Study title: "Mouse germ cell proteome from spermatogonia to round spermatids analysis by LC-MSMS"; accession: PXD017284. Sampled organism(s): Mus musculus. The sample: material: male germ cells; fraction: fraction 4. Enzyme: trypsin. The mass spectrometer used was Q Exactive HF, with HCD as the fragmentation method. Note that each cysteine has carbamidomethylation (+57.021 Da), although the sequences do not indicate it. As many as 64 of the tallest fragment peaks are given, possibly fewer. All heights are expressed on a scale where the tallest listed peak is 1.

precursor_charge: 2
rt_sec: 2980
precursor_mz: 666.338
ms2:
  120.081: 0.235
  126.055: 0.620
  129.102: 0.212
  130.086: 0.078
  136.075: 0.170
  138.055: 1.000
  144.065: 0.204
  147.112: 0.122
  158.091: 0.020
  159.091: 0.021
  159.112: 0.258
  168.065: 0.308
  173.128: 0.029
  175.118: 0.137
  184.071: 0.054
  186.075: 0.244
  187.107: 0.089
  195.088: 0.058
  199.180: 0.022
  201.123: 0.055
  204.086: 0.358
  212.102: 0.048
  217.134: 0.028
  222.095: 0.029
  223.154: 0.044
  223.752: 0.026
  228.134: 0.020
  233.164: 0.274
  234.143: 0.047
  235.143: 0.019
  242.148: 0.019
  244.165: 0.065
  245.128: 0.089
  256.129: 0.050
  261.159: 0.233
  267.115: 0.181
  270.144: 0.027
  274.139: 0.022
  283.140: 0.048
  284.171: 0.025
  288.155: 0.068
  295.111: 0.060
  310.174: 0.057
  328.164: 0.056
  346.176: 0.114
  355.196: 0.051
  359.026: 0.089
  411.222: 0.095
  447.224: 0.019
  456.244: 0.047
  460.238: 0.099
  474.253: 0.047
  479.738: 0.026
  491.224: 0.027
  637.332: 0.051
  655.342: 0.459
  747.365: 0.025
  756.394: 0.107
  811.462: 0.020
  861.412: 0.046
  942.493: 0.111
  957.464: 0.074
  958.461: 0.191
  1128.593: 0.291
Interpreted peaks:
147.112 → y1 +K
310.174 → y2 +Y
411.222 → y3 +T
655.342 → y5 +PF
756.394 → y6 +T
942.493 → y8 +SV
187.107 → b2 +SV
274.139 → b3 +S
474.253 → b5 +VT
129.102 → y1-H2O
130.086 → y1-NH3
637.332 → y5-H2O
256.129 → b3-H2O
355.196 → b4-H2O
456.244 → b5-H2O
159.112 → a2
138.055 → HexNAc fragment oxonium
144.065 → HexNAc fragment oxonium
168.065 → HexNAc-2H2O oxonium
186.075 → HexNAc-H2O oxonium
204.086 → HexNAc oxonium
1128.593 → Y0
173.128 → int(VT-CO)
201.123 → int(VT)
217.134 → int(PF-CO)
245.128 → int(PF)
270.144 → int(SVT-H2O)
288.155 → int(SVT)
328.164 → int(TPF-H2O)
346.176 → int(TPF)
447.224 → int(TPFT)
120.081 → F immonium
136.075 → Y immonium
Candidate sequences:
1. SVSVTPFTYK plus O-linked sugar of composition HexNAc1 (+203.079 Da), site not determined: 90%
Neutral mass: 1330.661 Da